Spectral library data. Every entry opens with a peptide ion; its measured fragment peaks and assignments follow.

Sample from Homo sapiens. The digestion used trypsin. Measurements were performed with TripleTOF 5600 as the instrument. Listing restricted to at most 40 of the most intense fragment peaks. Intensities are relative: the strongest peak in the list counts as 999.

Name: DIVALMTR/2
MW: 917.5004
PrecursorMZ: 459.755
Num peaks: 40
86.095 93 immonium L/I
120.081 44
143.114 27
171.109 53
175.116 53 y1
183.112 48
185.166 26
201.120 780 a2
229.116 372 b2
246.152 30
259.140 61 y2-NH3
261.155 35
276.160 61
284.189 62
300.193 35 a3
312.193 26
328.175 75
328.189 93 b3
390.182 40 y3-NH3
399.206 32
399.235 49
407.188 71
407.213 150 y3
489.277 31
507.262 26
520.268 71
520.295 335 y4
520.326 30
574.294 30 y5-NH3
591.323 999 y5
592.305 35
592.340 106
602.341 39
648.343 28
662.328 27
673.372 35 y6-NH3
690.378 726
690.405 744 y6
691.356 35
691.390 93
Probability correct: 0.99

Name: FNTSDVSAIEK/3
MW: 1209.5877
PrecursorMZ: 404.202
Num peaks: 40
84.083 59
86.097 186 immonium L/I
88.040 50 immonium D
120.080 198 immonium F
129.101 85 y1-H2O
147.111 92 y1
218.154 75
234.119 71
240.134 75
245.092 68 b2-NH3
258.153 56
262.122 142 b2
274.162 62 y5^2
276.149 83
301.189 127
389.240 243 y3
442.777 64
448.258 137
449.251 76
450.272 65
460.274 264 y4
471.299 108
500.245 65
500.270 66
529.214 67
529.345 50
540.766 50
547.215 77 b5-H2O
547.308 999 y5
548.220 83
549.274 115
556.791 55
565.229 412 b5
583.274 48
595.315 56
598.305 71
613.820 79
664.297 88 b6
704.334 62
704.365 98
Probability correct: 0.99

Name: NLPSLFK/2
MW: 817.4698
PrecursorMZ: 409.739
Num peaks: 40
86.097 138 immonium L/I
101.072 41
120.079 77 immonium F
141.102 36
155.119 52
177.102 78
183.112 83
185.090 36
200.137 489 a2
228.132 152 b2
228.146 39
280.164 58
294.173 47
294.186 55 y2
296.178 52 y5^2
297.158 49
298.181 55
306.693 38
319.142 60
402.241 84
402.263 38
407.270 36 y3
417.248 55
445.240 49
494.282 44
494.297 94 y4
515.328 58
573.334 38 y5-H2O
591.330 237
591.354 999 y5
592.343 45
592.373 53
595.337 49
612.356 44
612.388 268
615.290 37
714.395 43
723.425 41
740.467 39
811.469 42
Probability correct: 0.90

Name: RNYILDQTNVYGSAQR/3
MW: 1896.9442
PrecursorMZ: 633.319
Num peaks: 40
251.144 139
251.157 116
434.223 127 b3
461.241 127 y4
493.760 161 b8-H2O^2
503.274 149
518.253 186
518.271 491 y5
518.286 502
519.306 139 a4
547.302 384 b4
609.310 164 b10^2
660.361 153
660.388 420 b5
661.373 140
681.318 740
681.340 999 y6
681.360 340
775.398 280
775.417 443 b6
775.438 243
780.411 210 y7
781.391 115
810.449 115
831.443 221
838.529 118
894.442 271 y8
894.482 172
903.452 128
903.478 361 b7
914.542 185
995.507 218 y9
1004.516 254 b8
1015.603 126
1065.561 126
1118.508 185
1118.558 440 b9
1118.610 139
1189.653 138
1217.632 115 b10
Probability correct: 0.99